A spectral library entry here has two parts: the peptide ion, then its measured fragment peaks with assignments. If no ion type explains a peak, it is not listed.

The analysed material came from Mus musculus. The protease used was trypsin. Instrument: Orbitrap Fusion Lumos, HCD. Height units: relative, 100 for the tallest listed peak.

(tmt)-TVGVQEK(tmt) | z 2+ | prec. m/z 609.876
230.170/100.0 [cleaved tag]  303.223/11.4 [a1]  331.218/34.5 [b1]  376.275/33.4 [y1]  402.292/9.6 [a2]  430.286/14.7 [b2]  487.307/23.7 [b3]  505.318/12.3 [y2]
558.380/10.2 [a4]  586.375/18.3 [b4]  600.871/8.1 [precursor-H2O²⁺]  616.349/5.5 [y3-NH3]  633.376/19.0 [y3]  714.435/13.5 [b5]  732.446/9.9 [y4]  789.466/32.9 [y5]
843.477/13.3 [b6]  888.535/22.9 [y6]
Certainty: secure

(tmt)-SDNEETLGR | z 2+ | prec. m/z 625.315
158.092/29.8 [y1-NH3]  175.119/69.9 [y1]  187.144/11.0 [internal-TL-CO]  215.114/36.2 [y2-NH3]  215.139/6.2 [internal-TL]  230.170/91.7 [cleaved tag]  232.140/22.8 [y2]  289.207/9.8 [a1]
317.201/17.0 [b1]  328.198/17.8 [y3-NH3]  345.224/9.8 [y3]  432.229/64.0 [b2]  446.271/59.8 [y4]  546.272/33.7 [b3]  557.303/6.1 [y5-H2O]  575.314/44.2 [y5]
616.309/40.1 [precursor-H2O²⁺]  616.802/16.6 [precursor-NH3²⁺]  647.319/35.2 [a4]  675.313/80.6 [b4]  704.356/12.0 [y6]  776.360/26.8 [a5]  801.374/15.5 [y7-NH3]  804.356/100.0 [b5]
818.398/93.7 [y7]  877.412/20.5 [a6]  887.392/41.8 [b6-H2O]  905.404/82.5 [b6]  916.400/6.3 [y8-NH3]  933.423/23.6 [y8]  990.494/8.7 [a7]  1000.471/6.9 [b7-H2O]
1018.484/17.5 [b7]
Certainty: secure

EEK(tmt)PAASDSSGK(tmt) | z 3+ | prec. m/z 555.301
141.102/12.1 [internal-PA-CO]  169.097/21.5 [internal-PA]  203.066/9.6 [internal-SD]  230.170/37.4 [cleaved tag]  240.134/22.1 [internal-PAA]  357.205/17.2 [b4²⁺]  376.275/25.1 [y1]  392.724/11.6 [b5²⁺]
433.297/66.5 [y2]  471.759/17.3 [b7²⁺]  502.317/6.6 [y3-H2O]  520.265/6.7 [b8-H2O²⁺]  520.329/63.0 [y3]  529.271/16.0 [b8²⁺]  549.294/10.2 [precursor-H2O³⁺]  607.361/100.0 [y4]
616.349/54.1 [b3]  722.387/51.8 [y5]  784.438/11.0 [b5]  791.403/9.5 [y6-H2O]  809.419/56.9 [y6]  862.445/7.4 [y7-H2O]  880.455/30.3 [y7]  951.492/12.0 [y8]
Certainty: secure

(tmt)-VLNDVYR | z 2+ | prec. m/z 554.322
136.076/9.6 [Y immonium]  158.092/7.1 [y1-NH3]  175.119/38.0 [y1]  230.170/100.0 [cleaved tag]  301.244/12.8 [a1]  321.156/10.0 [y2-NH3]  329.238/20.6 [b1]  343.162/5.1 [internal-LND]
437.250/27.4 [y3]  442.322/4.9 [b2]  545.806/4.0 [precursor-NH3²⁺]  556.365/6.9 [b3]  671.392/59.5 [b4]  770.459/13.3 [b5]  779.406/19.5 [y6]
Certainty: secure

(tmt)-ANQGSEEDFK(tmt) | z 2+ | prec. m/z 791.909
230.170/100.0 [cleaved tag]  273.212/15.9 [a1]  301.207/24.4 [b1]  376.275/16.3 [y1]  415.249/19.5 [b2]  515.312/10.1 [a3]  523.344/35.7 [y2]  543.309/10.8 [b3]
638.371/8.1 [y3]  687.364/10.4 [b5]  749.400/5.4 [y4-H2O]  1060.471/15.5 [b8]
Certainty: secure

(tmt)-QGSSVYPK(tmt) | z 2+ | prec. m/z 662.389
230.170/100.0 [cleaved tag]  330.233/13.9 [a1]  358.228/16.2 [b1]  376.275/24.8 [y1]  415.250/4.9 [b2]  473.328/66.8 [y2]  474.287/6.7 [a3]  502.282/9.9 [b3]
561.319/5.1 [a4]  589.314/28.0 [b4]  618.382/3.2 [y3-H2O]  636.391/21.3 [y3]  653.380/5.1 [precursor-H2O²⁺]  653.874/6.3 [precursor-NH3²⁺]  660.385/17.9 [a5]  670.371/5.0 [b5-H2O]
688.382/29.9 [b5]  822.492/5.3 [y5]  823.448/10.9 [a6]  851.445/31.7 [b6]  966.548/13.8 [y7]
Certainty: secure